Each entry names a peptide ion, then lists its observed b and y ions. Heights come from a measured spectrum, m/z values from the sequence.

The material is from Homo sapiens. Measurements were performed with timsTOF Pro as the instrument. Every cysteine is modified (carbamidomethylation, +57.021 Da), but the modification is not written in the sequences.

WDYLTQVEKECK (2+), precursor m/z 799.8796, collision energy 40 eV
BEGIN PEAKS
> {302.1135, 84} "b2"
> {307.1435, 100} "y2"
> {436.1860, 55} "y3"
> {465.1768, 99} "b3"
> {564.2810, 41} "y4"
> {578.2609, 34} "b4"
> {679.3086, 9} "b5"
> {693.3236, 93} "y5"
> {792.3920, 90} "y6"
> {807.3672, 43} "b6"
> {920.4506, 67} "y7"
> {1021.4983, 76} "y8"
> {1035.4781, 40} "b8"
> {1134.5824, 41} "y9"
> {1297.6456, 34} "y10"
> {1452.6464, 30} "b11"
END PEAKS

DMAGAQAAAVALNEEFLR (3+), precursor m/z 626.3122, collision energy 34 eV
BEGIN PEAKS
> {247.0747, 91} "b2"
> {318.1118, 38} "b3"
> {435.2714, 88} "y3"
> {564.3140, 100} "y4"
> {645.2661, 78} "b7"
> {693.3566, 78} "y5"
> {716.3032, 91} "b8"
> {716.3832, 34} "y13++"
> {787.3403, 75} "b9"
> {807.3995, 88} "y6"
> {886.4088, 36} "b10"
> {920.4836, 36} "y7"
> {991.5207, 91} "y8"
> {1232.6633, 16} "y11"
END PEAKS

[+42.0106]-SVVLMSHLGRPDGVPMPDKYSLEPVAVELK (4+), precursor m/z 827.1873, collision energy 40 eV
BEGIN PEAKS
> {229.1183, 100} "b2"
> {260.1969, 53} "y2"
> {328.1867, 29} "b3"
> {389.2395, 31} "y3"
> {441.2708, 42} "b4"
> {488.3079, 42} "y4"
> {559.3450, 44} "y5"
> {561.8080, 70} "b10++"
> {572.3112, 30} "b5"
> {610.3344, 35} "b11++"
> {658.4134, 40} "y6"
> {659.3433, 37} "b6"
> {696.3586, 36} "b13++"
> {745.8928, 69} "b14++"
> {745.9087, 52} "y13++"
> {755.4662, 51} "y7"
> {794.4193, 78} "b15++"
> {794.4351, 43} "y14++"
> {796.4022, 50} "b7"
> {859.9395, 21} "b16++"
> {859.9553, 19} "y15++"
> {884.5088, 28} "y8"
> {909.4863, 21} "b8"
> {965.9793, 48} "b18++"
> {966.5077, 63} "b9"
> {997.5928, 59} "y9"
> {1030.0269, 64} "b19++"
> {1084.6249, 17} "y10"
> {1092.5665, 21} "y20++"
> {1199.1278, 33} "y22++"
> {1211.6165, 63} "b22++"
> {1247.6882, 17} "y11"
> {1276.1378, 30} "b23++"
END PEAKS

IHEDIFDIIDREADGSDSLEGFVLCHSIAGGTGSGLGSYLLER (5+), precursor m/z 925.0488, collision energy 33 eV
BEGIN PEAKS
> {251.1503, 56} "b2"
> {417.2456, 46} "y3"
> {419.2269, 48} "y7++"
> {475.7689, 38} "y8++"
> {504.2797, 39} "y9++"
> {530.3297, 65} "y4"
> {548.7873, 53} "b9++"
> {576.3064, 52} "y11++"
> {608.3038, 23} "b5"
> {655.3409, 11} "y13++"
> {683.8517, 37} "y14++"
> {693.3930, 41} "y5"
> {719.3702, 32} "y15++"
> {780.4250, 22} "y6"
> {819.4283, 100} "y17++"
> {837.4465, 91} "y7"
> {870.3992, 24} "b7"
> {950.5306, 31} "y8"
> {971.4449, 34} "b17++"
> {983.4833, 59} "b8"
> {1007.5520, 47} "y9"
> {1014.9609, 24} "b18++"
> {1071.5029, 55} "b19++"
> {1074.0493, 12} "y21++"
> {1094.5841, 42} "y10"
> {1136.0242, 46} "b20++"
> {1164.5349, 65} "b21++"
END PEAKS

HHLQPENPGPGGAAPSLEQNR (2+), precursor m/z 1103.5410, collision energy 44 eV
BEGIN PEAKS
> {275.1251, 75} "b2"
> {516.2678, 100} "b4"
> {546.2631, 45} "y4"
> {613.3205, 33} "b5"
> {843.4319, 43} "y7"
> {1196.6018, 17} "y12"
> {1292.6130, 87} "b13"
END PEAKS

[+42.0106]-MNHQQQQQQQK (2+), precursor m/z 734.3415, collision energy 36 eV
BEGIN PEAKS
> {403.2299, 76} "y3"
> {425.1602, 74} "b3"
> {531.2885, 53} "y4"
> {553.2188, 78} "b4"
> {659.3471, 100} "y5"
> {681.2773, 91} "b5"
> {787.4057, 75} "y6"
> {809.3359, 29} "b6"
> {915.4643, 58} "y7"
> {937.3945, 29} "b7"
> {1043.5228, 30} "y8"
> {1065.4530, 30} "b8"
> {1193.5116, 72} "b9"
END PEAKS